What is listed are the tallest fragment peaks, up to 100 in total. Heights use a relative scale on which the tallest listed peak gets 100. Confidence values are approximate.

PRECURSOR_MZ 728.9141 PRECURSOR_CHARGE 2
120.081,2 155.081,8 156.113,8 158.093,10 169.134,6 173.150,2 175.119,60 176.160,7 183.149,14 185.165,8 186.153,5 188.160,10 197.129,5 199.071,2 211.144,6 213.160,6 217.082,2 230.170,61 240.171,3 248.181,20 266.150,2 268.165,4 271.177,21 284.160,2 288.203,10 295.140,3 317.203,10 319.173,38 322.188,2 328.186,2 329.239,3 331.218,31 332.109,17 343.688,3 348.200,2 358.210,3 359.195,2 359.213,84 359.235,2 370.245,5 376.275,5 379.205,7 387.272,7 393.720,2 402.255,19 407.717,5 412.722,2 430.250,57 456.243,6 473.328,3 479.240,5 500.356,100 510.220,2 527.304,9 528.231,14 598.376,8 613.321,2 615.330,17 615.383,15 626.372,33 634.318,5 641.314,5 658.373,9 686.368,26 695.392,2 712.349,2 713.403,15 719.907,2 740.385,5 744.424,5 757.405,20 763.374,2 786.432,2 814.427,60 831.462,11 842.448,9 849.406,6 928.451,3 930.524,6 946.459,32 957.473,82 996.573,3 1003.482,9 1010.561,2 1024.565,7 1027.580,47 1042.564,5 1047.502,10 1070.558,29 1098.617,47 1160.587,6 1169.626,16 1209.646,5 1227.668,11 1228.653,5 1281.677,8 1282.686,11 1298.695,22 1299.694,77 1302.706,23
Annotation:
y1-NH3 158.093
int. PV-CO 169.134
y1 175.119
int. LV-CO 185.165
int. PV 197.129
int. SE-H2O 199.071
int. LV 213.160
int. SE 217.082
intact tag 230.170
int. PVS-H2O 266.150
int. APV 268.165
y2-NH3 271.177
int. PVS 284.160
y2 288.203
int. DLV 328.186
a1 331.218
int. SED 332.109
b1 359.213
y3-NH3 370.245
y3 387.272
a2 402.255
y7-NH3 2+ 407.717
b2 430.250
y4 500.356
b3 527.304
int. PVSED 528.231
a4 598.376
y5 615.383
b4 626.372
int. PVSEDL 641.314
b5-H2O 695.392
b5 713.403
parent-H2O 2+ 719.907
y6 744.424
y7-NH3 814.427
y7 831.462
b6 842.448
y8 930.524
b7 957.473
y9-NH3 1010.561
y9 1027.580
a8 1042.564
b8 1070.558
y10 1098.617
b9 1169.626
Candidates, best first:
1. [+229.1629]-EAPVSEDLVIR 0.99
Mods: a TMT 6/10/11-plex tag on the N-terminus
Formula: C61[13C]4H110N15[15N]O21
Calculated mass: 1455.8136 Da
Error: +0.0 ppm
Matched intensity: 65%
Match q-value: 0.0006
Species: Homo sapiens

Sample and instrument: In terms of species, the sample is from Homo sapiens. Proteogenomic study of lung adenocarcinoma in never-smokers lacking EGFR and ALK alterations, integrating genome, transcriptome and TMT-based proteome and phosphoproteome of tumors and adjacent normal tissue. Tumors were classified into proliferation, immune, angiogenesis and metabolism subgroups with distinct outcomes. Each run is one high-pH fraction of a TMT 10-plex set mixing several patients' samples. Experimental condition: material: lung tissue; clinical group: never-smoker lung adenocarcinoma without EGFR or ALK alteration; extract: tryptic peptides, high-pH reversed-phase fraction, global proteome; fraction: 15. Digested with trypsin. Mass spectrometer: Q Exactive. Fragmentation method: HCD.